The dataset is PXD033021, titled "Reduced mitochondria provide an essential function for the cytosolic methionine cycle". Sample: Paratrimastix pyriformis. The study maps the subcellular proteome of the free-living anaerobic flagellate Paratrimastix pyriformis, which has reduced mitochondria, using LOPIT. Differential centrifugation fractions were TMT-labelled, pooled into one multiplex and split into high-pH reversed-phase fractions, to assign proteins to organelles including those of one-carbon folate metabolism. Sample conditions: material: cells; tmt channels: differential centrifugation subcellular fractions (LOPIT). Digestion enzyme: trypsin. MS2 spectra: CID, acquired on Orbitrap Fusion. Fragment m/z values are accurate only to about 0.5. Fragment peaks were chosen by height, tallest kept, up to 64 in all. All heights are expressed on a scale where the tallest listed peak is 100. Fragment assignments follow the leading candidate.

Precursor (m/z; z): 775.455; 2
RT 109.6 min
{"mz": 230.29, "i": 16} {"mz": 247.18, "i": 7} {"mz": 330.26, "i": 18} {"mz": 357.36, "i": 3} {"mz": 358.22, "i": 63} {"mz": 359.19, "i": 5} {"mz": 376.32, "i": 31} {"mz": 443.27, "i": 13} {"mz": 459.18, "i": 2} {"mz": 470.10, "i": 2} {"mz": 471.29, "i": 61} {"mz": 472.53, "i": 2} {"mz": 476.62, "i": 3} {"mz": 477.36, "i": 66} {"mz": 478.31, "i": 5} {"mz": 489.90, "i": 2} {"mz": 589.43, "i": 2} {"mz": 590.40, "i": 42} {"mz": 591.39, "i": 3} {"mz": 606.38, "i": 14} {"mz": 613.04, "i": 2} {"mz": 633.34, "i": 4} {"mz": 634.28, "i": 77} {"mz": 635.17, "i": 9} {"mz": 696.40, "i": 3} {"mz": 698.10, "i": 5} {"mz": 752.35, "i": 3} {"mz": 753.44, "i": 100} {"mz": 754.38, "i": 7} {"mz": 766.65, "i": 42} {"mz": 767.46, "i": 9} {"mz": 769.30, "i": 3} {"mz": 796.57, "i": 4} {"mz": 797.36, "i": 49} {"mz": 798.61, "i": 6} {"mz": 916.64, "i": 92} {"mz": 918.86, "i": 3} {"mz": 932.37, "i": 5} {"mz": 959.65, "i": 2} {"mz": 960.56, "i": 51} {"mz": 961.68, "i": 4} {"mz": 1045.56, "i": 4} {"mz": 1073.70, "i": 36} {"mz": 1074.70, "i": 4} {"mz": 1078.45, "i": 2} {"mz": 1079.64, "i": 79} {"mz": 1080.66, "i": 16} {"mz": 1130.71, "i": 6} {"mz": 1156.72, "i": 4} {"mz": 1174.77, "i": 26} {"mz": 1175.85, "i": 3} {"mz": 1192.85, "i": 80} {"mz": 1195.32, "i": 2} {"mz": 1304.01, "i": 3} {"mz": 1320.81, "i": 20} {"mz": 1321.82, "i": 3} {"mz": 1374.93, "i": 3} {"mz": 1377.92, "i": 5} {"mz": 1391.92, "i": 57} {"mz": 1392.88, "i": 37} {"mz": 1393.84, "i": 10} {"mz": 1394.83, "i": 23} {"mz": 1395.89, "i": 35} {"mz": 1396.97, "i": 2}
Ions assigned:
- y1, 376.32
- y2, 477.36
- y3, 590.40
- y4, 753.44
- y5, 916.64
- y6, 1079.64
- y7, 1192.85
- b1, 358.22
- b2, 471.29
- b3, 634.28
- b4, 797.36
- b5, 960.56
- b6, 1073.70
- b7, 1174.77
- b7-18, 1156.72
- a1, 330.26
- a2, 443.27
- a3, 606.38
- a6, 1045.56
- p-18^2, 766.65
- y2+i, 478.31
- y3+i, 591.39
- b3+i, 635.17
- y4+i, 754.38
- b5+i, 961.68
- b6+i, 1074.70
- y6+i, 1080.66
- b7+i, 1175.85
Candidate: [+229.1629]-QLYYYITK[+229.1629] [99%]
Modified residues: a TMT 6/10/11-plex tag on the N-terminus and a TMT 6/10/11-plex tag on K8
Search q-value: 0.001
Organism: Paratrimastix pyriformis